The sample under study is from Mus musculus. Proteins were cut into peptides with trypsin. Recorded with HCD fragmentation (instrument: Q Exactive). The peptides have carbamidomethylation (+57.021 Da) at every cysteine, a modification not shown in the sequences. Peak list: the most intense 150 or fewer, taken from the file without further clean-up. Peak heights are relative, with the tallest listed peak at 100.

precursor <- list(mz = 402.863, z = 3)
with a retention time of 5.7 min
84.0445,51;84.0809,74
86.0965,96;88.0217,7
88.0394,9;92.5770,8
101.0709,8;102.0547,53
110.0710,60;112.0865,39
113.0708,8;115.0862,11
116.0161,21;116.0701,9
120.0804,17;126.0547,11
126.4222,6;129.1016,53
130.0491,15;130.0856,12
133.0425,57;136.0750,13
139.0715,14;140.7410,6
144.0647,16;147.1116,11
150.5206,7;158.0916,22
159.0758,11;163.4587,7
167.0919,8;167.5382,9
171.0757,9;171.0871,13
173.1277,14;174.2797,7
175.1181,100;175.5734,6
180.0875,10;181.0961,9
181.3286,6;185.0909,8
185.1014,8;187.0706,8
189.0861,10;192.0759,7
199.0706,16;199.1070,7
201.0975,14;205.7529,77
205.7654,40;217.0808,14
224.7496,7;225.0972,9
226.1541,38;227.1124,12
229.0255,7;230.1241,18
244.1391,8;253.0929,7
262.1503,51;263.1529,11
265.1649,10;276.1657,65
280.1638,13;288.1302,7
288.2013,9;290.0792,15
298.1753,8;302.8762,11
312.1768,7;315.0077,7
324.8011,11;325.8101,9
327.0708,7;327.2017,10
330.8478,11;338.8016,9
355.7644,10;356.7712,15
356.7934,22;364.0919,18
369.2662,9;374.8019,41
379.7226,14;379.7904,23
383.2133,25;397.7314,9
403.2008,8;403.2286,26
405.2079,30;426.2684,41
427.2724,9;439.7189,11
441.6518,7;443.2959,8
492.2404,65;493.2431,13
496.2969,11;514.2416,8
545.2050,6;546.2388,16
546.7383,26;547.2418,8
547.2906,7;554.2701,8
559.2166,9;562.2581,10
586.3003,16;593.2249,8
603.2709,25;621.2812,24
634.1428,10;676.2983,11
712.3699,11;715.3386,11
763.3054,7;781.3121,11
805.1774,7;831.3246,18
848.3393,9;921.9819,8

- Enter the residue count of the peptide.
  Number of residues: 10.

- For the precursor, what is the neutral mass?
  By the relation M = (m/z − 1.00728) × 3, M is 1205.567 Da.

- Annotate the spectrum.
  84.0445 imm. E-H2O | 84.0809 imm. K-NH3 | 102.0547 imm. E | 112.0865 imm. R-NH3 | 133.0425 imm. C(cam) | 158.0916 y1-NH3 | 175.1181 y1 | 226.1541 b2 | 276.1657 y2 | 280.1638 PTV-H2O internal | 298.1753 PTV internal | 327.2017 b3 | 405.2079 y3 | 426.2684 b4 | 427.2724 b4 isotope | 492.2404 y4 | 493.2431 y4 isotope | 586.3003 b5 | 603.2709 y5-H2O | 621.2812 y5 | 715.3386 b6 | 763.3054 y6-H2O | 781.3121 y6

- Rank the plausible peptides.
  {"KPTVCESETR": "secure, 99%"}

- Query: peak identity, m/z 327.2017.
  Ion b3 is the peak at m/z 327.2017: the first 3 residues (KPT), charge 1+.

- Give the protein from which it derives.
  Striated muscle-specific serine/threonine-protein kinase (Speg, Q62407), residues 1693 to 1702.

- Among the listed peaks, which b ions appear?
  b2, b3, b4, b5 and b6.

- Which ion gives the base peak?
  The peak at m/z 175.1181 is assigned to y1, which represents the last residue (R), charge 1+.